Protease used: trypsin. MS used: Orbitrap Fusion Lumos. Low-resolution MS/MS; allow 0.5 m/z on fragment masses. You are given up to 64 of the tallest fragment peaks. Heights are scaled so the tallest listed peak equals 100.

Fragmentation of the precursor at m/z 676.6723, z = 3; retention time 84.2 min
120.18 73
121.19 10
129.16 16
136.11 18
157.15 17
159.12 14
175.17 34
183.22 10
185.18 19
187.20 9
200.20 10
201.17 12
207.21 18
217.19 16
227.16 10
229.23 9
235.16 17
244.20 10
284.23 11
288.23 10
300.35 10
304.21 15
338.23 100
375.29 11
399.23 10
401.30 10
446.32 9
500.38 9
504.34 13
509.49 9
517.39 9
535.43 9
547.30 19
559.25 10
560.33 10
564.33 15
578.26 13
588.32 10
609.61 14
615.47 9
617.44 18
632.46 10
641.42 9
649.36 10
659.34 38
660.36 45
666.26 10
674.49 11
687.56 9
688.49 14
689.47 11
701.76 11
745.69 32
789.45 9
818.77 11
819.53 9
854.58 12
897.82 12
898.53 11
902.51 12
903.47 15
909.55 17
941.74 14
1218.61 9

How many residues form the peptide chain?
The peptide has 18 residues.

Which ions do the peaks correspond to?
120.18 Imm-F
157.15 y1-H2O
175.17 y1
207.21 a2
235.16 b2
304.21 y2
375.29 b4-H2O
609.61 y10++
666.26 y11++
674.49 y5
701.76 y12++
789.45 y6
818.77 y14++
897.82 y16++
898.53 b9
902.51 y7

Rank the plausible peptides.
{"FSSAFSALSEVLDNQKER": "very high"}

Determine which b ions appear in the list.
b2 and b9.

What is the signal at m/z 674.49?
m/z 674.49, ion y5, the last 5 residues (NQKER), charge 1+.